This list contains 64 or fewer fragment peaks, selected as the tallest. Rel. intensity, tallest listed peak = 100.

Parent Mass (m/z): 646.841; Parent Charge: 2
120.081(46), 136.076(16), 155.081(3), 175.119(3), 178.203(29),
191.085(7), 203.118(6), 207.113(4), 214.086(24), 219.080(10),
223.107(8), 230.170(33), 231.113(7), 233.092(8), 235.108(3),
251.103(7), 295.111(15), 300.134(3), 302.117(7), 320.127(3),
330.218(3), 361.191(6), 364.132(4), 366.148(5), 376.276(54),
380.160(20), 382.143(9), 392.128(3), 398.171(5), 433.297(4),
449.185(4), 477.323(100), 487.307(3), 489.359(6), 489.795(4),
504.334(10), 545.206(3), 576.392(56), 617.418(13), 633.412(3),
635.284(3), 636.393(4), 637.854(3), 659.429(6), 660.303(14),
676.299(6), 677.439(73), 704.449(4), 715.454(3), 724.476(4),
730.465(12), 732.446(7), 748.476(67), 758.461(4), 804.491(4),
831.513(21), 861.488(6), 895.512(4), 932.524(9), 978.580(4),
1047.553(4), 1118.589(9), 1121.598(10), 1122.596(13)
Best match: YSFM[Oxidation]ATVTK[TMT6plex] (confidence 0.99)
Modifications: oxidation on M4 and a TMT 6/10/11-plex tag on K9
Chemical formula: C56[13C]4H94N11[15N]O17S
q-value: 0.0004
Organism: Mus musculus
Residues the ladder does not order: Y1-S2
Peaks accounted for: y2 at 477.32; y4 at 677.44; y5 at 748.48; y3 at 576.39; y1 at 376.28; imm(F) at 120.08; whole tag at 230.17; y6-CH4SO at 831.51; b3-H2O at 380.16; imm(Y) at 136.08; int(FM[Oxidation]) at 295.11; y5-H2O at 730.47; int(M[Oxidation]A) at 219.08; int(SFM[Oxidation]) at 382.14; a2 at 223.11; b2-H2O at 233.09; int(M[Oxidation]AT-H2O) at 302.12; b2 at 251.10; int(M[Oxidation]A-CO) at 191.09; y4-H2O at 659.43; int(FM[Oxidation]A) at 366.15; b3 at 398.17; int(SFM[Oxidation]-H2O) at 364.13; y7-CH4SO at 978.58; y6 at 895.51; int(SF-CO) at 207.11; y4-H2O 2+ at 330.22; int(SF) at 235.11; b4 at 545.21; int(M[Oxidation]AT) at 320.13

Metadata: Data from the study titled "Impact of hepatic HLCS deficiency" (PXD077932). Sample species: Mus musculus. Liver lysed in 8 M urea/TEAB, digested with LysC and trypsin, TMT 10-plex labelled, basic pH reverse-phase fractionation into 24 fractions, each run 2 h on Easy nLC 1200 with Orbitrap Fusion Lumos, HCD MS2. Sample conditions: run type: fraction series; material: liver; genotype: Hlcs floxed; time: 24 h fasted; tmt mix: eGFP-injected control and iCre-injected Hlcs liver knockout; fraction: 14. Protease for the digest: trypsin. The peptide ions were fragmented by HCD; the mass spectrometer was Orbitrap Fusion Lumos.